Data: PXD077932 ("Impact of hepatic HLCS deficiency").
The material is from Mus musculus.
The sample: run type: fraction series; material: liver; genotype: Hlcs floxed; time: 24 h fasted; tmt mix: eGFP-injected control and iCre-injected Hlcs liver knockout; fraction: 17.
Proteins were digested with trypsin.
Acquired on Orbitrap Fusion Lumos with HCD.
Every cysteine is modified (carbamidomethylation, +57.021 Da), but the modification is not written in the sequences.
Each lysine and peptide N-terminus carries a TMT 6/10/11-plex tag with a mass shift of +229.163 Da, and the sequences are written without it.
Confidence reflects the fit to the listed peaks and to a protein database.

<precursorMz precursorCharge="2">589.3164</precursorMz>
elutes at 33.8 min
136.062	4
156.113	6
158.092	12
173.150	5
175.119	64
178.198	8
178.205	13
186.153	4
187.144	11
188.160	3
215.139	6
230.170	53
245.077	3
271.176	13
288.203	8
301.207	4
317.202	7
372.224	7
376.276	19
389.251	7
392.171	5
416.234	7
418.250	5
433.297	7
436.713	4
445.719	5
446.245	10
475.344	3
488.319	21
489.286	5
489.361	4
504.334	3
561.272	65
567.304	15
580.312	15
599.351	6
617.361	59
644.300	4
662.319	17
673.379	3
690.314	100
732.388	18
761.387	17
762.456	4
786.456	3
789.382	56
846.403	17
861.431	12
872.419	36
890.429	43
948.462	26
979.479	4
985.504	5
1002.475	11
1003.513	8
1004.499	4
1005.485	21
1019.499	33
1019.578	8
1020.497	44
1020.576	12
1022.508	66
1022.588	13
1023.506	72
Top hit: SEDEVTLR, very strong
Modified residues: only the fixed ones
Theoretical neutral mass: 1176.6189 Da
Precursor error: -0.6 ppm
Matched intensity: 59%
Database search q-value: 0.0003
Order taken from the database: none
Fragment ions:
175.119 y1
288.203 y2
389.251 y3
488.319 y4
617.361 y5
732.388 y6
861.431 y7
317.202 b1
446.245 b2
561.272 b3
690.314 b4
789.382 b5
890.429 b6
1003.513 b7
158.092 y1-NH3
271.176 y2-NH3
372.224 y3-NH3
599.351 y5-H2O
872.419 b6-H2O
985.504 b7-H2O
418.250 a2
662.319 a4
761.387 a5
580.312 prec-H2O²⁺
187.144 int(TL-CO)
215.139 int(TL)
245.077 int(ED)
230.170 intact tag